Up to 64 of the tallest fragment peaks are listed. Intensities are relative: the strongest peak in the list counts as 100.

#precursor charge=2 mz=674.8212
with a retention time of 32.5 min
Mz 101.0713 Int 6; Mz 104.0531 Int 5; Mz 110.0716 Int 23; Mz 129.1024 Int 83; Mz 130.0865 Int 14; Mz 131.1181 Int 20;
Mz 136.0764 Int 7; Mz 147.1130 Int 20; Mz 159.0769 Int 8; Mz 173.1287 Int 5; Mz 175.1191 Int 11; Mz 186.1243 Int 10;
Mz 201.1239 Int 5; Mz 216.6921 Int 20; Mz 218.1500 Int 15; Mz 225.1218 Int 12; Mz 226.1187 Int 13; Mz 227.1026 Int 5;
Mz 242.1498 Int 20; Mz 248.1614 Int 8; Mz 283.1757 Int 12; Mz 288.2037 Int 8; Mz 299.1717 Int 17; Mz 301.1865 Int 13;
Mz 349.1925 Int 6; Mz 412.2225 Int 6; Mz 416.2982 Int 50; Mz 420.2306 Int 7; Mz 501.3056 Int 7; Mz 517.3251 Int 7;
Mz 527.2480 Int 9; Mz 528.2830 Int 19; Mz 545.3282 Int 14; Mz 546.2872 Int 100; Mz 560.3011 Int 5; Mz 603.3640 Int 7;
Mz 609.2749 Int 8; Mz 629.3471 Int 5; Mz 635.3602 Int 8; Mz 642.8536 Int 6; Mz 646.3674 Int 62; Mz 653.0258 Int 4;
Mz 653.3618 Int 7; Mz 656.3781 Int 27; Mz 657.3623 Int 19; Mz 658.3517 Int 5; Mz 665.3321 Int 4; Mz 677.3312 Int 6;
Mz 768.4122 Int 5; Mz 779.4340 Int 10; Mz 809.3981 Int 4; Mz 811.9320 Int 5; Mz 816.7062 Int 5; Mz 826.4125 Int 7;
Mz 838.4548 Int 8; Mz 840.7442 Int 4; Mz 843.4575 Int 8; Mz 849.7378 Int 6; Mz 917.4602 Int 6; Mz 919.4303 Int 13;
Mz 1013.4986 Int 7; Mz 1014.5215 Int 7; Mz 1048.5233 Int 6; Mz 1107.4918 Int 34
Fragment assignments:
- y1 +K, 147.11
- y2 +A, 218.15
- y3 +M, 349.19
- y4 +A, 420.23
- y6 +EQ, 677.33
- y8 +NQ, 919.43
- y10 +GM, 1107.49
- b2 +LQ, 242.15
- b3 +G, 299.17
- y1-H2O, 129.10
- y1-NH3, 130.09
- y2-NH3, 201.12
- y11-H2O++, 609.27
- b2-NH3, 225.12
- Q immonium, 101.07
- M immonium, 104.05
Likeliest peptide: LQGMNQEQAMAK
Reliability: very strong
Competing matches: none in contention
Modified residues: none | Elemental formula: C54H93N17O19S2 | Theoretical neutral mass: 1347.6275 Da | Precursor mass error: +0.3 ppm | Bond coverage: 8 of 11 | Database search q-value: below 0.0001 | From protein: Unconventional myosin-X (Myo10, F8VQB6) | Organism: Mus musculus | Neutral mass: 1347.628 Da

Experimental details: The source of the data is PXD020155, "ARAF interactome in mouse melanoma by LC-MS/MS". The sample was taken from Mus musculus. Conditions of this sample: strain: NRAS-mutated mouse melanoma cells; material: cultured melanoma cells; medium: HAM F-12 with 10% fetal bovine serum; extract: anti-ARAF immunoprecipitation, on-bead tryptic digest. Proteins were cut into peptides with trypsin. Instrument: Q Exactive HF-X; fragmentation: HCD.